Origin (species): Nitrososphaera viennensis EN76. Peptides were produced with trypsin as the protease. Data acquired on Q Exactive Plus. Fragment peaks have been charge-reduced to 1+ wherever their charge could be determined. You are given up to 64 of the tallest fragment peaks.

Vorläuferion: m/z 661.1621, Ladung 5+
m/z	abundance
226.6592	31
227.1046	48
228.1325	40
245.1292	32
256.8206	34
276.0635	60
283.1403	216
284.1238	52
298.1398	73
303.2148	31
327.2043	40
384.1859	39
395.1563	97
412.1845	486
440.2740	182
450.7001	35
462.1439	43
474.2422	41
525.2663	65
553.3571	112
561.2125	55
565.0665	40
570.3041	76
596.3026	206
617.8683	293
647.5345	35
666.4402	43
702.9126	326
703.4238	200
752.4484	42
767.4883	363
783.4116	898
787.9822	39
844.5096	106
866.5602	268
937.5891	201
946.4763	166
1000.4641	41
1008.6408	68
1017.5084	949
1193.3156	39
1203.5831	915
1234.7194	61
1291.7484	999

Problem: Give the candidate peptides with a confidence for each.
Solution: {"NLRADVNYAWPNAEIAVLGPEAAVTIIHRK": "firm, 99%"}

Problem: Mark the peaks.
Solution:
| m/z | ion |
|---|---|
| 227.1046 | int(PE) |
| 228.1325 | b2 |
| 283.1403 | int(PNA) |
| 284.1238 | int(GPE) |
| 298.1398 | int(PEA) |
| 303.2148 | y2 |
| 412.1845 | int(PNAE) |
| 440.2740 | y3 |
| 525.2663 | int(PNAEI) |
| 553.3571 | y4 |
| 570.3041 | b5 |
| 596.3026 | int(PNAEIA) |
| 617.8683 | y11 2+ |
| 666.4402 | y5 |
| 702.9126 | y13 2+ |
| 752.4484 | y14 2+ |
| 767.4883 | y6 |
| 783.4116 | b7 |
| 787.9822 | y15 2+ |
| 844.5096 | y16 2+ |
| 866.5602 | y7 |
| 937.5891 | y8 |
| 946.4763 | b8 |
| 1008.6408 | y9 |
| 1017.5084 | b9 |
| 1203.5831 | b10 |
| 1234.7194 | y11 |
| 1291.7484 | y12 |

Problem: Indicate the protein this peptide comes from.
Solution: Acetyl-CoA/ propionyl-CoA carboxylase, carboxyltransferase subunit (accB, A0A060HG54), residues 413 to 442.

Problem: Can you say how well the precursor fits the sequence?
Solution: That is an error of +0.3 ppm, since the calculated m/z is 661.1619.

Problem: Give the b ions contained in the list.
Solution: b2, b5, b7, b8, b9 and b10.

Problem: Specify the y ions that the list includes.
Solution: y2, y3, y4, y5, y6, y7, y8, y9, y11, y12, y13, y14, y15 and y16.